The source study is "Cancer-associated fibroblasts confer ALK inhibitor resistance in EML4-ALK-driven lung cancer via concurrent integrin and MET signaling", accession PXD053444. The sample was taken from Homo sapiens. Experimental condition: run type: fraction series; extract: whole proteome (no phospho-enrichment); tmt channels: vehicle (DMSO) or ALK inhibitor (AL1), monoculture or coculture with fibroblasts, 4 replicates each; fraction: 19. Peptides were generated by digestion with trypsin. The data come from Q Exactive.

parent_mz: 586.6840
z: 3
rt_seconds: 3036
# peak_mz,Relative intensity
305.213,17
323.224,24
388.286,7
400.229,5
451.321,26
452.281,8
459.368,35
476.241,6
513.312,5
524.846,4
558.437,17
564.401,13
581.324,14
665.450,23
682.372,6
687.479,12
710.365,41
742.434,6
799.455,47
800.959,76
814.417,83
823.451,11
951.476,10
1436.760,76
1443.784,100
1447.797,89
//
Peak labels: y1 +K(+304.21) 451.321 | y2 +L 564.401 | y3 +T 665.450 | y6^2 +LNR 524.846 | b1 +(+304.21)-F 452.281 | b2 +E 581.324 | b3 +E 710.365 | b4 +L 823.451 | a3 682.372 | whole tag 305.213
Leading candidate: (+304.21)-FEELNRTLK(+304.21)
Match confidence: very high
Precursor error: -1.8 ppm
Share of listed intensity explained: 21%
Bond coverage: 7 of 8
Protein match: Eukaryotic translation initiation factor 3 subunit L (EIF3L, Q9Y262)
Residues: 550-558
Taxon: Homo sapiens